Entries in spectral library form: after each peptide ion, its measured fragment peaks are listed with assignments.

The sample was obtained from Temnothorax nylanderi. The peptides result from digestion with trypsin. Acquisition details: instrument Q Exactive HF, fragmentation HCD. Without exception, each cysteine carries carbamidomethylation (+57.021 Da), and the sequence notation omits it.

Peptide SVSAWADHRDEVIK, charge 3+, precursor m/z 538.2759
(151.043 5)|(159.077 4)|(159.093 14) = immonium W|(159.113 80) = a2|(159.130 4)|(160.043 25)|(161.028 4)|(173.129 3)
(176.020 9)|(178.053 100)|(178.073 5)|(180.049 5)|(183.150 4)|(185.571 3)|(187.089 3)|(187.107 13) = b2
(192.015 7)|(192.999 4)|(203.019 4)|(207.755 3)|(210.026 38)|(212.043 4)|(228.271 15)|(232.780 3)
(236.044 4)|(256.131 3) = b3-H2O|(260.042 4)|(260.197 6) = y2|(262.057 3)|(262.140 3)|(263.061 4)|(281.051 3)
(283.048 3)|(293.540 4)|(299.061 6)|(301.061 9)|(326.968 21)|(345.155 5) = internal SAW|(402.967 4)|(417.037 8)
(428.983 5)|(448.750 8) = y7²⁺|(519.993 8)|(529.797 4)|(534.730 9)|(542.286 4)|(570.770 4)|(584.266 11)
(633.360 5)|(634.825 8) = y10²⁺|(637.318 4)|(640.809 4)|(670.340 5) = y11²⁺|(704.859 4) = y12-H2O²⁺|(705.349 3) = y12-NH3²⁺|(713.860 18) = y12²⁺
(848.455 10)|(896.502 7) = y7|(947.514 5)|(1011.527 4) = y8|(1068.444 5)|(1082.552 5) = y9|(1167.529 4)|(1280.606 3)
Estimated probability: 99%